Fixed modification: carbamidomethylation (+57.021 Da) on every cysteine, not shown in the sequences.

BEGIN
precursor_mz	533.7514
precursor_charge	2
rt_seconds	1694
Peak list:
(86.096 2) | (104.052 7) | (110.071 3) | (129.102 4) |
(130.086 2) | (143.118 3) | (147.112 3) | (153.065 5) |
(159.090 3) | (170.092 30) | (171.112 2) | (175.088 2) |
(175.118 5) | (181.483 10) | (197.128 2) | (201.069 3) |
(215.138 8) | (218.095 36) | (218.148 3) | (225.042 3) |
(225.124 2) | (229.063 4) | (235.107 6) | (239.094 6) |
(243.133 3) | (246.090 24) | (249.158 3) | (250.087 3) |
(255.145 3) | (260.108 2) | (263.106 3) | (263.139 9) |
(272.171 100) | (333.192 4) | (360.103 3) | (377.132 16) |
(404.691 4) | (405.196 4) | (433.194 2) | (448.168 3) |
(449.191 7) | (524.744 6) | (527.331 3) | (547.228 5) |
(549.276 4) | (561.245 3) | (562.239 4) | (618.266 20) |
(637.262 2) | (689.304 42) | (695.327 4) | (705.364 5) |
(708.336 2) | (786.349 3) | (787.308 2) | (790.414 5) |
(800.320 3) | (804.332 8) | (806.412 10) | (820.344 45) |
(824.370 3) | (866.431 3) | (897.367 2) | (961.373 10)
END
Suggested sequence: ELESAHHPF 0.25
Labelled peaks: 86.096 [imm(L/I)]; 110.071 [imm(H)]; 215.138 [a2]; 225.124 [b2-H2O]; 243.133 [b2]; 263.139 [y2]; 524.744 [precursor-H2O++]; 695.327 [y6]; 786.349 [b7-H2O]; 824.370 [y7]

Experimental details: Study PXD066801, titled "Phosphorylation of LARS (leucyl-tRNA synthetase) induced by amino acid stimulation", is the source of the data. Sample source (organism): Homo sapiens. Conditions of this sample: strain: HEK293T; material: cells; genotype: overexpression of FLAG-tagged LARS; extract: anti-FLAG affinity purification, in-gel digest of LARS band. Proteins were subjected to digestion with trypsin. The instrument was Orbitrap Eclipse.